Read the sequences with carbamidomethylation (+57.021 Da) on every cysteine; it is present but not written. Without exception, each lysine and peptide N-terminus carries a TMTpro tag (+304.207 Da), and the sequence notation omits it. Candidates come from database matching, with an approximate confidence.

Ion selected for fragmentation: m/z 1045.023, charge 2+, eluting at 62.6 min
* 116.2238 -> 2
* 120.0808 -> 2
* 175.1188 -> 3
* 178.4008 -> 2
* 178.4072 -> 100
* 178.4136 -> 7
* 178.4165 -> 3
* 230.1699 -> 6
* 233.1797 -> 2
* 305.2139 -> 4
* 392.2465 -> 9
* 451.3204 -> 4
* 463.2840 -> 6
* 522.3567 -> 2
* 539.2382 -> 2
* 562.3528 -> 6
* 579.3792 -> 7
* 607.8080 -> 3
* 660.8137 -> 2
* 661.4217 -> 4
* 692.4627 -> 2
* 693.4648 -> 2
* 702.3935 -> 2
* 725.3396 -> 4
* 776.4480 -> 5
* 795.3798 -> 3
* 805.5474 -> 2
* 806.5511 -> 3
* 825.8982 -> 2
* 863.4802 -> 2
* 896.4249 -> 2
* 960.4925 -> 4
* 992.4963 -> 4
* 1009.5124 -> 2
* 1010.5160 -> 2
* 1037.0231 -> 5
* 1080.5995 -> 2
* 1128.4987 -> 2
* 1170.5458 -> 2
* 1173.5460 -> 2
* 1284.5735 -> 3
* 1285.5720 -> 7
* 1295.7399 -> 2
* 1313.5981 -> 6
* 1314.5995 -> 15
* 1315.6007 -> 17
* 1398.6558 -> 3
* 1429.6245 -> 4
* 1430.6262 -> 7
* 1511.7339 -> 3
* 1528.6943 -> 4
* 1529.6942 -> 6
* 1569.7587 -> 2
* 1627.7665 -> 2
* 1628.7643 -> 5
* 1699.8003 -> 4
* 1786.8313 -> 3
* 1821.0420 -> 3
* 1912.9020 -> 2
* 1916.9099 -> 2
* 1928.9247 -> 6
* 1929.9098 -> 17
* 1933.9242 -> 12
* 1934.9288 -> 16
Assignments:
m/z 175.1188: y1 +R
m/z 539.2382: y4 +GFC
m/z 725.3396: y6 +SV
m/z 1313.5981: y11
m/z 392.2465: b1 +S
m/z 463.2840: b2 +A
m/z 562.3528: b3 +V
m/z 661.4217: b4 +V
m/z 776.4480: b5 +D
m/z 863.4802: b6 +S
m/z 120.0808: Imm-F
m/z 305.2139: whole tag
Matches:
1. SAVVDSVCLESVGFCR (good, 90%)
PTMs: only the fixed ones | Formula: C82[13C]7H146N22[15N]2O29S2 | Explained intensity: 14% | Bonds covered: 9 of 15 | Precursor neutral mass: 2088.031 Da

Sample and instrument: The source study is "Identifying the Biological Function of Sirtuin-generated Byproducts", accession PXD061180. The origin of the sample is Homo sapiens. The sample: strain: HCT116; material: cell lysate; extract: soluble fraction after 48-58 °C heat gradient; multiplexed treatments: water control, O-acetyl-ADP-ribose, ADP-ribose, nicotinamide, NAD, AMP (1 mM each). The protein sample was treated with trypsin for digestion. How were the spectra acquired? On Orbitrap Fusion Lumos, using HCD.